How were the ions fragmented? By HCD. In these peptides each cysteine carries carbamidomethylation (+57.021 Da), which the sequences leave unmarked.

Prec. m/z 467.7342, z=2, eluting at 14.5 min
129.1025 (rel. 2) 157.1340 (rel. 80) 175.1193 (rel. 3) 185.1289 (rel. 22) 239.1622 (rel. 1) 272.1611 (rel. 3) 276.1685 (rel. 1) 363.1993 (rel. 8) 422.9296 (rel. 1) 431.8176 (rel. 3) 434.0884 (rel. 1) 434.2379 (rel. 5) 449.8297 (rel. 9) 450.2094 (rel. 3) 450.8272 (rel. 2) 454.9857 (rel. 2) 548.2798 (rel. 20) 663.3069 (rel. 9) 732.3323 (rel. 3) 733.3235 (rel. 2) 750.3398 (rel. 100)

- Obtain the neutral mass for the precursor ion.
  Using (m/z − 1.00728) × 2, the mass is 933.454 Da.

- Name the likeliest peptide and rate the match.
  AISDNASTR
Probability correct: 99%

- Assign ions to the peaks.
  y1 = 175.1193 | y2 = 276.1685 | y3 = 363.1993 | y4 = 434.2379 | y5 = 548.2798 | y6 = 663.3069 | y7 = 750.3398 | b2 = 185.1289 | b3 = 272.1611 | y7-H2O = 732.3323 | a2 = 157.1340

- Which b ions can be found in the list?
  b2 and b3.

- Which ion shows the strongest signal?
  Assignment for m/z 750.3398: y7, i.e. the last 7 residues (SDNASTR), charge 1+.

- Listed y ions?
  y1, y2, y3, y4, y5, y6 and y7.

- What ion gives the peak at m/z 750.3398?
  m/z: 750.3398 | Ion: y7 | Description: the last 7 residues (SDNASTR), charge 1+